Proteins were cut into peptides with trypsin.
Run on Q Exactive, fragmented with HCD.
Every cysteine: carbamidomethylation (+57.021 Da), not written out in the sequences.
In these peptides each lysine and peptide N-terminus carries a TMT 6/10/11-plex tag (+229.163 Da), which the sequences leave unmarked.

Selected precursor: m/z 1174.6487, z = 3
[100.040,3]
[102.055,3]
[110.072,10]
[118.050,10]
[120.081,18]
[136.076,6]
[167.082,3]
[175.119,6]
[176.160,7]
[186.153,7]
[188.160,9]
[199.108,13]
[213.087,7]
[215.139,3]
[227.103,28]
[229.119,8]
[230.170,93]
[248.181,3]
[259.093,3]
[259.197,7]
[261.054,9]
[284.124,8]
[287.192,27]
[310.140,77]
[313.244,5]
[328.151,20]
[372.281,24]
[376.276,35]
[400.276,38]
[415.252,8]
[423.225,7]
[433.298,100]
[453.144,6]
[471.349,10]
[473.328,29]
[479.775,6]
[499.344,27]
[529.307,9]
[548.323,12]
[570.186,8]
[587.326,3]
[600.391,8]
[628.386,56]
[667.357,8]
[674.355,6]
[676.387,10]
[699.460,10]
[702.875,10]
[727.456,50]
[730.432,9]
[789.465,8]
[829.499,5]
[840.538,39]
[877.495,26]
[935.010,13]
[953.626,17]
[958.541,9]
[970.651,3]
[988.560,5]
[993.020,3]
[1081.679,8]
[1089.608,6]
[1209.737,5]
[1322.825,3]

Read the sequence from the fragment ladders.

The precursor has m/z 1174.6487 and charge 3+, which gives a neutral mass of 3520.924 Da.

y series read C-terminus first; origin at water plus a proton (19.018):
y1 376.276: +357.258 = K(+229.16)
y2 433.298: +57.022 = G
y3 548.323: +115.025 = D
y4 676.387: +128.064 = Q
y5 789.465: +113.078 = L/I
y7 988.560: +199.095 = a gap, perhaps A + Q
y8 1089.608: +101.048 = T
Intact peptide (MH+) less the final y ion: 2432.32 = an unresolved gap

b ladder as read from the N-terminus, with a proton (1.007) as the base:
b1 287.192: +286.185 = G with the terminal +229.16
b2 400.276: +113.084 = L/I
b3 499.344: +99.068 = V
b4 628.386: +129.042 = E
b5 727.456: +99.070 = V
b6 840.538: +113.082 = L/I
b7 953.626: +113.088 = L/I
b8 1081.679: +128.053 = Q
b9 1209.737: +128.058 = Q
b10 1322.825: +113.088 = L/I

Joining the ladders at b 1322.825 and y 1089.608: 1110.51 = an unresolved gap

Putting the steps together: GLVEVLLQQL{1110.51}T{199.095}LQDGK. This is not a full sequence. L is written for L/I.

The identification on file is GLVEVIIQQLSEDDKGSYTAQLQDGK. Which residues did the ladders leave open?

1110.51: SEDDK(tmt)GSY, 1110.503 by calculation
199.095: AQ, 199.096 by calculation
Total: 3520.923 Da calculated, 3520.924 Da from the precursor.

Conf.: almost certain
Labelled peaks: 102.06 -> imm. E, 136.08 -> imm. Y, 229.12 -> int(VE), 230.17 -> intact tag, 259.20 -> a1, 287.19 -> b1, 372.28 -> a2, 376.28 -> y1, 400.28 -> b2, 433.30 -> y2, 471.35 -> a3, 499.34 -> b3, 548.32 -> y3, 600.39 -> a4, 628.39 -> b4, 676.39 -> y4, 699.46 -> a5, 727.46 -> b5, 789.47 -> y5, 840.54 -> b6, 877.50 -> y12++, 935.01 -> y13++, 953.63 -> b7, 988.56 -> y7, 1081.68 -> b8, 1089.61 -> y8, 1209.74 -> b9, 1322.83 -> b10